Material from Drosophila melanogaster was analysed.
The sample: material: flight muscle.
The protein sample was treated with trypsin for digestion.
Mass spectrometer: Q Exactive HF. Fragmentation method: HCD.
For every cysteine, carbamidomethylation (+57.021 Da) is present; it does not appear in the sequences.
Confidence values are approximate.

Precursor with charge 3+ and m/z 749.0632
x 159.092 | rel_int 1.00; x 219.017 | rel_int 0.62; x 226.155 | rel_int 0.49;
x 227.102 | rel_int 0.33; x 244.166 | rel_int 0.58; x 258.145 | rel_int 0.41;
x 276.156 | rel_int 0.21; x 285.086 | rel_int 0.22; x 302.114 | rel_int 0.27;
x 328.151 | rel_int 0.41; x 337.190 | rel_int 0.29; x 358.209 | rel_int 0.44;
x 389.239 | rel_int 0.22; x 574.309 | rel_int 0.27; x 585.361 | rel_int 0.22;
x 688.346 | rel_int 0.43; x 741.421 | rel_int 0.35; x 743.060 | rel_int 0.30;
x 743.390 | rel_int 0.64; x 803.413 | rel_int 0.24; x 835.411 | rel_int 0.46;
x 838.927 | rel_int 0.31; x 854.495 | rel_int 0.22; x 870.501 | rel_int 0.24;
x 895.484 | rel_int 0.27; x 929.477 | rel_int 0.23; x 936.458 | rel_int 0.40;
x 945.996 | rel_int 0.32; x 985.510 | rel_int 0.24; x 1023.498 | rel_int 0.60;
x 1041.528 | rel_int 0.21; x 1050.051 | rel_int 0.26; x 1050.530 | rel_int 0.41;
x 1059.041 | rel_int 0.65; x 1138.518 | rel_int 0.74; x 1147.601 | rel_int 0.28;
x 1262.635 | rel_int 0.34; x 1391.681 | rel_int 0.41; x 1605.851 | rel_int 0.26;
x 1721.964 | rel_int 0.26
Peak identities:
1059.041  y18²⁺
743.390  prec-NH3³⁺
226.155  b2
688.346  b12²⁺
328.151  internal-PET
258.145  y2-H2O
1391.681  y11
1050.530  y18-NH3²⁺
741.421  b7
1262.635  y10
227.102  internal-PE
945.996  y16²⁺
838.927  y14²⁺
743.060  prec-H2O³⁺
337.190  b3-H2O
1147.601  y9
574.309  y9²⁺
895.484  y15²⁺
1050.051  b18²⁺
870.501  y7
803.413  y13²⁺
985.510  b17²⁺
854.495  b8
389.239  y3
585.361  y5
1041.528  b18-NH3²⁺
276.156  y2
Proposed peptide: KPETLATLEDNYERPVLEK - 99%
Mods: none; Mass error: +1.8 ppm; Intensity explained: 60%; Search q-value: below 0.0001
Further peaks fit a co-eluting peptide: SSWDSTFCAVNPK (2+), giving y2 244.166, y3 358.209, y7 835.411, y8 936.458, y9 1023.498, y10 1138.518